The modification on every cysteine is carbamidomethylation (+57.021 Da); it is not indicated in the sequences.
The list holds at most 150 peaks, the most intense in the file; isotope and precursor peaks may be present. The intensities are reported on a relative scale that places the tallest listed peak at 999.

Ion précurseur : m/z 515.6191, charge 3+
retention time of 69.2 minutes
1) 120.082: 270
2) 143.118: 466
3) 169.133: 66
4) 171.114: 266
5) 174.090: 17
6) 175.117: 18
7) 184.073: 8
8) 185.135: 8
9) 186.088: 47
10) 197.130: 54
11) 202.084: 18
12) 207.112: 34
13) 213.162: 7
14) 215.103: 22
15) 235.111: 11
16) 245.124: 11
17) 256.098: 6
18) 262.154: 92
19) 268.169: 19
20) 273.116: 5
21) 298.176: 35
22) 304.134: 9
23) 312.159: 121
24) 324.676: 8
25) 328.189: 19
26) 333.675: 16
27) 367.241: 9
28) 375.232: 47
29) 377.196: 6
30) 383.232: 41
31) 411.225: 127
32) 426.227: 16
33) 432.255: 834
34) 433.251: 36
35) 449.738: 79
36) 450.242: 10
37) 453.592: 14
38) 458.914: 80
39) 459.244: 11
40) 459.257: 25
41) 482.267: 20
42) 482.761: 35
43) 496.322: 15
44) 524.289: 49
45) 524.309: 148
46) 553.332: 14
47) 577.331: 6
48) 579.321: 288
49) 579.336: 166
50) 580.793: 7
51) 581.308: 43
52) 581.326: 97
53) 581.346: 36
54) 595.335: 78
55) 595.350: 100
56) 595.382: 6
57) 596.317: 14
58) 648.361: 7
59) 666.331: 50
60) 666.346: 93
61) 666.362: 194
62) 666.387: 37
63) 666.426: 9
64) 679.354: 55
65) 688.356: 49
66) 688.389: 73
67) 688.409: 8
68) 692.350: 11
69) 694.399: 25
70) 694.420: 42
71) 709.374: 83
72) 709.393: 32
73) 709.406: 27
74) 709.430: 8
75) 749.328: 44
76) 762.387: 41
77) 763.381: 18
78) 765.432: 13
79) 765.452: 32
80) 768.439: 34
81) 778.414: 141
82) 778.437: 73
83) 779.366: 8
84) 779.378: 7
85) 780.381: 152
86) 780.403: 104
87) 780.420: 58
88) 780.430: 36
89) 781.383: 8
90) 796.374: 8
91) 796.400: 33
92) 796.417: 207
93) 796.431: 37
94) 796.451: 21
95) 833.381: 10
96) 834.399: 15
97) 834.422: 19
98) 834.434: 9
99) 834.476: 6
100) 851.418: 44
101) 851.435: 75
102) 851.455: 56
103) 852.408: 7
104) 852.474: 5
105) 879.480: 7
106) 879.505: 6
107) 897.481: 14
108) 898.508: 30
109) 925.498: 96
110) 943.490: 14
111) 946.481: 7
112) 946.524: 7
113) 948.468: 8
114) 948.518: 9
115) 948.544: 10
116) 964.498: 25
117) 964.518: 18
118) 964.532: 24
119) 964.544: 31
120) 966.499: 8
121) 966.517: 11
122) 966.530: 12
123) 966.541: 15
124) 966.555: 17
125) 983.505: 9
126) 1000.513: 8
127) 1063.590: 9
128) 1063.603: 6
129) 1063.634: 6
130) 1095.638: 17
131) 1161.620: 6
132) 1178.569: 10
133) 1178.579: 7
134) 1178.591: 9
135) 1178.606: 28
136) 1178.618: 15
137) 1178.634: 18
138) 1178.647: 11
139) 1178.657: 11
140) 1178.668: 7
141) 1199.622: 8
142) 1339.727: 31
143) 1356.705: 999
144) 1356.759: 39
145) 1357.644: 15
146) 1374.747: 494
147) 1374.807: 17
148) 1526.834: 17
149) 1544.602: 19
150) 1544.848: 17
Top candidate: GLPVDVLANSFGISR
Est. probability: 99%
Mods: none | Precursor mass error: -0.2 ppm | Intensity explained: 65% | Cleavages seen: 13 of 14 | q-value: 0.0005 | Precursor neutral mass: 1543.835 Da | Order not fixed by the main ion series: G1-L2
Peak assignments:
175.12 → y(1) +R
262.15 → y(2) +S
375.23 → y(3) +I
432.26 → y(4) +G
579.32 → y(5) +F
666.36 → y(6) +S
780.40 → y(7) +N
851.44 → y(8) +A
426.23 → y(8)^2
964.52 → y(9) +L
482.76 → y(9)^2
1063.59 → y(10) +V
1178.62 → y(11) +D
1374.75 → y(13) +PV
171.11 → b(2) +GL
268.17 → b(3) +P
367.24 → b(4) +V
482.27 → b(5) +D
581.33 → b(6) +V
694.42 → b(7) +L
765.45 → b(8) +A
879.51 → b(9) +N
966.53 → b(10) +S
245.12 → y(2)-NH3
648.36 → y(6)-H2O
324.68 → y(6)-H2O^2
762.39 → y(7)-H2O
763.38 → y(7)-NH3
834.40 → y(8)-NH3
946.52 → y(9)-H2O
581.31 → y(11)-NH3^2
1356.71 → y(13)-H2O
679.35 → y(13)-NH3^2
948.52 → b(10)-H2O
143.12 → a(2)
553.33 → a(6)
1544.85 → parent
169.13 → internal PV-CO
184.07 → internal NS-H2O
186.09 → internal AN
197.13 → internal PV
202.08 → internal NS
213.16 → internal VL
215.10 → internal VD
312.16 → internal PVD
328.19 → internal DVL
411.23 → internal PVDV
524.31 → internal PVDVL
595.35 → internal PVDVLA
120.08 → F immonium

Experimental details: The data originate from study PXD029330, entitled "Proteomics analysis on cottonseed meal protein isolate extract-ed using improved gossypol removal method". The sample derives from Gossypium hirsutum. Experimental condition: material: cottonseed meal protein isolate; treatment: gossypol removal (phosphoric acid in ethanol). For digestion, trypsin was used. Instrument = TripleTOF 6600.